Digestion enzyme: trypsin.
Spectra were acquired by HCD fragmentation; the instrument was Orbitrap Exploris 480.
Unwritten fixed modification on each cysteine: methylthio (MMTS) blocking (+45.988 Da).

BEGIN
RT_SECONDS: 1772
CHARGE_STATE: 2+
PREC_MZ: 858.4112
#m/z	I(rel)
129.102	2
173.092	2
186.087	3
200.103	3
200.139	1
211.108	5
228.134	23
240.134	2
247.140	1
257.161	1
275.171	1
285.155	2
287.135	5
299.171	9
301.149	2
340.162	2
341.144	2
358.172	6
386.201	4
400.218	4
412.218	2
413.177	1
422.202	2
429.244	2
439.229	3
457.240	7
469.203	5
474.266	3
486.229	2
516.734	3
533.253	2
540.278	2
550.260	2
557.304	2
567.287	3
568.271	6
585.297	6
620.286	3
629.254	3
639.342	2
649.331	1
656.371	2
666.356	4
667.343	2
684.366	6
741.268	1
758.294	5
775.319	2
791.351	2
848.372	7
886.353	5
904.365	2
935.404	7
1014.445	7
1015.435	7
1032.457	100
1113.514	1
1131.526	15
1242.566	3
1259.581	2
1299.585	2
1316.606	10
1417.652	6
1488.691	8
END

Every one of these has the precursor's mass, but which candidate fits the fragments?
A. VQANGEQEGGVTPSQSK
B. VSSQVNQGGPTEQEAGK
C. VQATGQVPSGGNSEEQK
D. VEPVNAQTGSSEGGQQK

C

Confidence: 0.99
Peaks accounted for: y1-H2O = 129.102, int(AT) = 173.092, int(GQ) = 186.087, int(QA) = 200.103, a2 = 200.139, b2-NH3 = 211.108, b2 = 228.134, y2-H2O = 257.161, y2 = 275.171, int(GQV) = 285.155, int(TGQ) = 287.135, b3 = 299.171, int(QAT) = 301.149, int(QATG) = 358.172, y3-H2O = 386.201, b4 = 400.218, int(QVPS) = 412.218, int(PSGGN) = 413.177, a5 = 429.244, b5-H2O = 439.229, b5 = 457.240, y10++ = 516.734, y4 = 533.253, a6 = 557.304, b6-H2O = 567.287, b6-NH3 = 568.271, b6 = 585.297, y5 = 620.286, a7 = 656.371, b7-H2O = 666.356, b7-NH3 = 667.343, b7 = 684.366, y7 = 791.351, y8 = 848.372, y9 = 935.404, y10-H2O = 1014.445, y10-NH3 = 1015.435, y10 = 1032.457, y11-H2O = 1113.514, y11 = 1131.526, y12-NH3 = 1242.566, y12 = 1259.581, y13-NH3 = 1299.585, y13 = 1316.606, y14 = 1417.652, y15 = 1488.691